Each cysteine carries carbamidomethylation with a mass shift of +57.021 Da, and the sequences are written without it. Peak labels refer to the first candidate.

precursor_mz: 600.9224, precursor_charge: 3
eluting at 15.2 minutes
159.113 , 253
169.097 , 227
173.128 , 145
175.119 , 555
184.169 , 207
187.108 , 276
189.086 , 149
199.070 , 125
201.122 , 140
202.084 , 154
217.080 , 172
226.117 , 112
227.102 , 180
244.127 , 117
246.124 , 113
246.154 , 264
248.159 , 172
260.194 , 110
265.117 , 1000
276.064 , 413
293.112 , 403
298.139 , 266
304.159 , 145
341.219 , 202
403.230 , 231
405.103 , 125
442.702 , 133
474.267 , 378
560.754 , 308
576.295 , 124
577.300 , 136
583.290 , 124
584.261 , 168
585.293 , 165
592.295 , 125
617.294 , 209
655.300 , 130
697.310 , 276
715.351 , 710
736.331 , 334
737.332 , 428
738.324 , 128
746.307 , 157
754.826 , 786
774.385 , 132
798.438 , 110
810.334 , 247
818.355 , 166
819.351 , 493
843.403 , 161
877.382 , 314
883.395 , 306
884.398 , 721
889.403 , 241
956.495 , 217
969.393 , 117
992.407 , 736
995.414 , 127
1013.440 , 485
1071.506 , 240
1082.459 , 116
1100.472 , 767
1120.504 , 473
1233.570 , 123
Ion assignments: y1 at 175.119, y2 at 304.159, y3 at 403.230, y4 at 474.267, y7 at 877.382, y8 at 992.407, y9 at 1120.504, y9++ at 560.754, y10++ at 617.294, y11++ at 697.310, y12++ at 754.826, y13++ at 819.351, b2 at 293.112, y5-NH3 at 585.293, y12-NH3++ at 746.307, y13-H2O++ at 810.334, a2 at 265.117, internal-KD at 244.127, internal-DC at 276.064
Match: YEDCIKDCDQAVER
Estimated probability: 99%
Modifications: only the fixed ones
Cleavages seen: 11 of 13
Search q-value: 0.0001
Observed mass: 1799.745 Da
Stretches of unproven order: C8-Q10

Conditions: Sample from Nicotiana benthamiana. Recorded for this sample: material: leaf; treatment: biotin labelling; extract: streptavidin enrichment of biotinylated proteins. The enzyme used for digestion was trypsin. How were the spectra acquired? On Q Exactive, using HCD.